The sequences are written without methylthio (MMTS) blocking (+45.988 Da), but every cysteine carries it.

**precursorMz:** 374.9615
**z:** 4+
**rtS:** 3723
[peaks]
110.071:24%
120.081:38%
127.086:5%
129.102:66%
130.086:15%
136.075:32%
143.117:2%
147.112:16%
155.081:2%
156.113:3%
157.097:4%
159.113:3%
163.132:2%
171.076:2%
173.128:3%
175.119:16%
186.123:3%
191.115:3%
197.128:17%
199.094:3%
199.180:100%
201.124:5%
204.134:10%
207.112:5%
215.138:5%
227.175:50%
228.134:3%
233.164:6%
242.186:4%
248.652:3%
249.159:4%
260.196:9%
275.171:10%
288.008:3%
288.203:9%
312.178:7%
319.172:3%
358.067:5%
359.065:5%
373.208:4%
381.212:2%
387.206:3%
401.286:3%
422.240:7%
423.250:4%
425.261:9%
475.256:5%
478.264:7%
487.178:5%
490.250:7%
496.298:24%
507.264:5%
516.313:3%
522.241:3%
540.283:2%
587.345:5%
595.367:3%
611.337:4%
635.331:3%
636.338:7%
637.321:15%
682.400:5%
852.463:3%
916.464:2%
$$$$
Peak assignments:
mz,ion
110.071,Imm-H
175.119,y1
215.138,a2
248.652,y4++
312.178,y2
381.212,y10+++
425.261,y3
496.298,y4
507.264,y9++
595.367,y5
682.400,y6
852.463,y8-CH4SO
916.464,y8
Interpretation: ELLKPSM(ox)SVALHR (very high)
Modified residues: oxidation on M7 | Cleavages seen: 9 of 12 | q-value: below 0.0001 | From protein: 26S proteasome regulatory subunit 6B homolog (RPT3, P33298) | Residues: 129-141 | Taxon: Saccharomyces cerevisiae | Residues the ladder does not order: E1-L3, S6-M7

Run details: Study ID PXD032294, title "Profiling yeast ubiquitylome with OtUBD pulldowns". Species of origin: Saccharomyces cerevisiae. Experimental condition: material: whole cell lysate, affinity pulldown eluate; medium: YPD; time: mid-exponential phase. Digest: trypsin. Mass spectrometer used: Q Exactive.